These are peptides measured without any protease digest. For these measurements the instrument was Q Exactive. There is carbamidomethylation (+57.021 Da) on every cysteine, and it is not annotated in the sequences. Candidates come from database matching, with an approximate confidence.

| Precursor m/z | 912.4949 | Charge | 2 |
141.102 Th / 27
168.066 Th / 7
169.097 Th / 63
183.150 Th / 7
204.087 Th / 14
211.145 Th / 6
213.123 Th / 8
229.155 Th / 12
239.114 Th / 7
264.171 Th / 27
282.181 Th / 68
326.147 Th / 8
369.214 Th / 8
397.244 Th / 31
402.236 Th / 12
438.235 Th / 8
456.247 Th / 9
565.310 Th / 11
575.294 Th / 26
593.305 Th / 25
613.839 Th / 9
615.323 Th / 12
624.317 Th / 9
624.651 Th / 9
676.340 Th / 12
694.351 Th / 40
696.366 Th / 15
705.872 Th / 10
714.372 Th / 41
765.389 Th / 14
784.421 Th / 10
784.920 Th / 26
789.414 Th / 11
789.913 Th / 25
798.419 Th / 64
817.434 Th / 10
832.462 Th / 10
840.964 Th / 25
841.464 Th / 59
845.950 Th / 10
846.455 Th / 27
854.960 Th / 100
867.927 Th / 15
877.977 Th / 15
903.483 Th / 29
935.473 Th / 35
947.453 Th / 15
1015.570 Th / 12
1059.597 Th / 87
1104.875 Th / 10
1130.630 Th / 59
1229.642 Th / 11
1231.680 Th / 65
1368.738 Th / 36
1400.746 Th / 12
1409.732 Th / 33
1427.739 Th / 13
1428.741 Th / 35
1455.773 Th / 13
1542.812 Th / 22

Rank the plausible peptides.
APISSHTAPRPNPTPALP
Probability correct: 0.99

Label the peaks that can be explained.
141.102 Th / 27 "a2"
168.066 Th / 7 "?"
169.097 Th / 63 "b2"
183.150 Th / 7 "?"
204.087 Th / 14 "?"
211.145 Th / 6 "y2-H2O"
213.123 Th / 8 "?"
229.155 Th / 12 "y2"
239.114 Th / 7 "HT internal"
264.171 Th / 27 "b3-H2O"
282.181 Th / 68 "b3"
326.147 Th / 8 "SHT internal"
369.214 Th / 8 "b4"
397.244 Th / 31 "y4"
402.236 Th / 12 "?"
438.235 Th / 8 "b5-H2O"
456.247 Th / 9 "b5"
565.310 Th / 11 "a6"
575.294 Th / 26 "b6-H2O"
593.305 Th / 25 "b6"
613.839 Th / 9 "?"
615.323 Th / 12 "b12(2+)"
624.317 Th / 9 "?"
624.651 Th / 9 "?"
676.340 Th / 12 "b7-H2O"
694.351 Th / 40 "b7"
696.366 Th / 15 "?"
705.872 Th / 10 "?"
714.372 Th / 41 "b14(2+)"
765.389 Th / 14 "b8"
784.421 Th / 10 "?"
784.920 Th / 26 "?"
789.414 Th / 11 "y8-NH3"
789.913 Th / 25 "b16-NH3(2+)"
798.419 Th / 64 "b16(2+)"
817.434 Th / 10 "?"
832.462 Th / 10 "?"
840.964 Th / 25 "?"
841.464 Th / 59 "?"
845.950 Th / 10 "b17-H2O(2+)"
846.455 Th / 27 "b17-NH3(2+)"
854.960 Th / 100 "b17(2+)"
867.927 Th / 15 "?"
877.977 Th / 15 "?"
903.483 Th / 29 "prec-H2O(2+)"
935.473 Th / 35 "?"
947.453 Th / 15 "?"
1015.570 Th / 12 "?"
1059.597 Th / 87 "y10"
1104.875 Th / 10 "?"
1130.630 Th / 59 "y11"
1229.642 Th / 11 "b12"
1231.680 Th / 65 "y12"
1368.738 Th / 36 "y13"
1400.746 Th / 12 "?"
1409.732 Th / 33 "b14-H2O"
1427.739 Th / 13 "b14"
1428.741 Th / 35 "?"
1455.773 Th / 13 "y14"
1542.812 Th / 22 "y15"

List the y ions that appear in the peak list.
y2, y4, y10, y11, y12, y13, y14 and y15.

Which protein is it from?
Tyrosine-protein phosphatase non-receptor type 23 (Ptpn23, Q6PB44, Mus musculus), residues 888 to 905.

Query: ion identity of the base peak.
You are looking at b17(2+) at m/z 854.960, which corresponds to the first 17 residues (APISSHTAPRPNPTPAL), charge 2+.